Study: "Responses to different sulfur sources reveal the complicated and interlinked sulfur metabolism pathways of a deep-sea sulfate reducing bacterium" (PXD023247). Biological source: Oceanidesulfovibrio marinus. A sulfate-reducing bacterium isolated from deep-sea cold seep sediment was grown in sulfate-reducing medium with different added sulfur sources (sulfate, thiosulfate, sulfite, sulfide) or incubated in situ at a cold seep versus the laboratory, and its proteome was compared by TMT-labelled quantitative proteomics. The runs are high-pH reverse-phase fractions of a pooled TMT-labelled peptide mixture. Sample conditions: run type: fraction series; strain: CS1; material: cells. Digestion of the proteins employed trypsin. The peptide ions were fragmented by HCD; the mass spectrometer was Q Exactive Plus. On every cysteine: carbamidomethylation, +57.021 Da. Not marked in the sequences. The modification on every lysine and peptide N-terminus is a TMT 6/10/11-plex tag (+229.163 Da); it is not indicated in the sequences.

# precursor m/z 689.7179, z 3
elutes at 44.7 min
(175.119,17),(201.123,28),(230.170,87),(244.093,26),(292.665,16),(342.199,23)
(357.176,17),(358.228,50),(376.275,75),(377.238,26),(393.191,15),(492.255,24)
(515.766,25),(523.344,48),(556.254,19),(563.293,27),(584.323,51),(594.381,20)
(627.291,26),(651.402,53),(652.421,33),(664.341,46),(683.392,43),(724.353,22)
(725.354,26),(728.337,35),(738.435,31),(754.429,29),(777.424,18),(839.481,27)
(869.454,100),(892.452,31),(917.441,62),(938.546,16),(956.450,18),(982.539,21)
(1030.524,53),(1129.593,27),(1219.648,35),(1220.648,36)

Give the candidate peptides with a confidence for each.
#1 EGLSEGDLVVTSGAFK | near certain, 99%

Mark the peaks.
[(230.17, "cleaved tag"), (376.28, "y1"), (523.34, "y2"), (594.38, "y3"), (651.40, "y4"), (738.44, "y5"), (839.48, "y6"), (917.44, "b7"), (938.55, "y7"), (1030.52, "b8"), (1129.59, "b9")]
Probable co-eluting peptide: QPEVADLQDLTAYAM(+15.99)R [z=3] - y1 175.12, y3 393.19, y4 556.25, b3 584.32, y5 627.29, b4 683.39, y6 728.34, b5 754.43, b6 869.45, y8 956.45, b7 982.54